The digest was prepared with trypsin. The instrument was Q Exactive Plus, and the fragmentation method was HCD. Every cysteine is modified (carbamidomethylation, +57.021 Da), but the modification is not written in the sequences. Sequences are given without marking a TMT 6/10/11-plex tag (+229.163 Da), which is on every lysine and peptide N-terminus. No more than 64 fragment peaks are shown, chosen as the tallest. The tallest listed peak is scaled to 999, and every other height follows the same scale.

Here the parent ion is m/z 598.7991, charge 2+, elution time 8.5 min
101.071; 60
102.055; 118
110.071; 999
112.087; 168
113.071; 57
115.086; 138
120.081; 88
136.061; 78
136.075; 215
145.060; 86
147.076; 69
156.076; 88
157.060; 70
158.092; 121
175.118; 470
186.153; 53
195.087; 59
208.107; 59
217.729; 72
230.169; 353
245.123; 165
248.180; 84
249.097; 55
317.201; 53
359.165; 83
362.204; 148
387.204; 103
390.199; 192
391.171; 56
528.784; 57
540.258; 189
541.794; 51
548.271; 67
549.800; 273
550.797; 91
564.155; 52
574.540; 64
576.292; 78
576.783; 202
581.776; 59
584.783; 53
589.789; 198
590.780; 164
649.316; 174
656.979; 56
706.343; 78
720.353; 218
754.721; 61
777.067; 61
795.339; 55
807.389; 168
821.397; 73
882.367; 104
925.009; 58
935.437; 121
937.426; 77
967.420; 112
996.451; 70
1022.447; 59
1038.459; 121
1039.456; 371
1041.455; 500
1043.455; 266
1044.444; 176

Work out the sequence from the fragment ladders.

The precursor appears at m/z 598.7991 with charge 2+; its neutral mass is 1195.584 Da.

Stepping through the y ions from the C-terminus, beginning from water plus a proton (19.018):
y1 175.118: +156.100 = R
y ion 706.343: +531.225 = a stretch that the mass alone does not identify
y ion 807.389: +101.046 = T
Whole peptide (MH+) minus the last y ion: 389.20 = C(+57.02) with the terminal +229.16

From a start of one proton (1.007), the b ions read from the N-terminal end:
b1 390.199: +389.192 = C(+57.02) with the terminal +229.16
b3 548.271: +158.072 = maybe A + S, or G + T; order not shown
b4 649.316: +101.045 = T
b5 720.353: +71.037 = A
b6 821.397: +101.044 = T
b7 935.437: +114.040 = N
From the final b ion to the full peptide (MH+, water subtracted): 243.14 = maybe R + S; order not shown

Given the precursor mass, the b ion at 548.271 and the y ion at 706.343 break bonds that are 57.02 apart: G
Given the precursor mass, the b ion at 935.437 and the y ion at 175.118 break bonds that are 87.04 apart: S

This spectrum was matched to CTGTATNSR, which has a computed mass of 1195.582 Da.

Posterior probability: 99%
Fragment ions:
- 112.087: R-NH3 immonium
- 158.092: y1-NH3
- 175.118: y1
- 230.169: tag ion
- 245.123: y2-NH3
- 359.165: y3-NH3
- 362.204: a1
- 390.199: b1
- 548.271: b3
- 589.789: precursor-H2O++
- 649.316: b4
- 706.343: y7
- 720.353: b5
- 807.389: y8
- 821.397: b6
- 935.437: b7